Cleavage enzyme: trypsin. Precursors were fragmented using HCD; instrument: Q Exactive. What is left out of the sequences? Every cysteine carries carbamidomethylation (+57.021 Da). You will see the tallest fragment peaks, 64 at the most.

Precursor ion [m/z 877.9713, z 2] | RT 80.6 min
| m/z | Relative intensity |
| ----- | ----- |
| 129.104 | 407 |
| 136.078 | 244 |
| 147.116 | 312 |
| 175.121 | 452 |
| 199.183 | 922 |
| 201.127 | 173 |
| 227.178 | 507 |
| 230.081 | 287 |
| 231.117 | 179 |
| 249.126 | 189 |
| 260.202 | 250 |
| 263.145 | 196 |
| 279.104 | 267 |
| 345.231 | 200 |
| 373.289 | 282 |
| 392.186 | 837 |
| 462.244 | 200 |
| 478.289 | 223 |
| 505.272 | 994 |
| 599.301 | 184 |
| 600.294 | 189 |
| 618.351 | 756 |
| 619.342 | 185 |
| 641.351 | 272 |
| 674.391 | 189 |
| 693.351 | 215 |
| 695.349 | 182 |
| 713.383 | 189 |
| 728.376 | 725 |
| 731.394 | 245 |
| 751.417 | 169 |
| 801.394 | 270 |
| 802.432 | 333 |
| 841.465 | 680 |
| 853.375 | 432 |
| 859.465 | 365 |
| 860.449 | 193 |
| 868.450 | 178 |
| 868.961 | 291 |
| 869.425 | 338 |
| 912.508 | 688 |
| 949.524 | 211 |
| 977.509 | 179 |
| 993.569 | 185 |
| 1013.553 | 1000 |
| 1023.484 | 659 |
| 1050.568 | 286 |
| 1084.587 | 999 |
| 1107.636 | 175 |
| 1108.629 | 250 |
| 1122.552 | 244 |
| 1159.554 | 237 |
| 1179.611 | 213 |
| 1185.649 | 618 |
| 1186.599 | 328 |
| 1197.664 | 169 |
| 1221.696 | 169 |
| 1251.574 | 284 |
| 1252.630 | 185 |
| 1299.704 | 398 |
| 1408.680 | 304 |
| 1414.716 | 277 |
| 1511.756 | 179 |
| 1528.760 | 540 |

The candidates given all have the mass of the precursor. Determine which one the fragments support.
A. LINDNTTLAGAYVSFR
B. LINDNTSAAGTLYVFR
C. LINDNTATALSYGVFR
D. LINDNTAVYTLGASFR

C.

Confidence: very strong
Marked peaks:
175.12 → y1 +R
478.29 → y4 +GVF
641.35 → y5 +Y
728.38 → y6 +S
841.47 → y7 +L
912.51 → y8 +A
1013.55 → y9 +T
1084.59 → y10 +A
1185.65 → y11 +T
1299.70 → y12 +N
1414.72 → y13 +D
1528.76 → y14 +N
227.18 → b2 +LI
199.18 → a2
868.96 → p-H2O^2
136.08 → imm. Y